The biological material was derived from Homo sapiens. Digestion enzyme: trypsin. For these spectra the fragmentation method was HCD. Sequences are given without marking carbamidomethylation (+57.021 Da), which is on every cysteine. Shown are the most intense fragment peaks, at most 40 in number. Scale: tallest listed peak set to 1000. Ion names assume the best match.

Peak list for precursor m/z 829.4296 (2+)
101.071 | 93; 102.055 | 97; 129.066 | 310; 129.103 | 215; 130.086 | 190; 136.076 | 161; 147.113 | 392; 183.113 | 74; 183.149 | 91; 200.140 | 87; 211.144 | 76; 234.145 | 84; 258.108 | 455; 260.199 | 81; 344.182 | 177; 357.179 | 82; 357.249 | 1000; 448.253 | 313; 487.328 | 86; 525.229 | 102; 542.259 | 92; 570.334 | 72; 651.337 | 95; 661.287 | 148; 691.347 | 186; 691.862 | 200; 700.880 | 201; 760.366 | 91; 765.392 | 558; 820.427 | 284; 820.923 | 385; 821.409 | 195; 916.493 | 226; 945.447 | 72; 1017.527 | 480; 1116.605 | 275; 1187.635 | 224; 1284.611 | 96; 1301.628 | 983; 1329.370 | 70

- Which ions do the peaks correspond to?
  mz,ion
147.113,y1
260.199,y2
357.249,y3
916.493,y8
1017.527,y9
1116.605,y10
1187.635,y11
651.337,y12++
700.880,y13++
765.392,y14++
129.066,b2
258.108,b3
357.179,b4
542.259,b6
1301.628,b13
129.103,y1-H2O
130.086,y1-NH3
691.862,y13-H2O++
525.229,b6-NH3
101.071,a2
820.427,prec-H2O++
820.923,prec-NH3++
183.149,internal-PL-CO
211.144,internal-PL
102.055,imm(E)

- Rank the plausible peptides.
  GAEVNAVTSNRSDPLK
How sure: high, 99%

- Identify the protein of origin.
  DNA excision repair protein ERCC-6 (ERCC6, Q03468), residues 1077 to 1092.

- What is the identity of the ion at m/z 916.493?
  It is y8 at m/z 916.493: the last 8 residues (SNRSDPLK), charge 1+.

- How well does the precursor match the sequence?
  The m/z calculates to 829.4288, so the error is +0.9 ppm.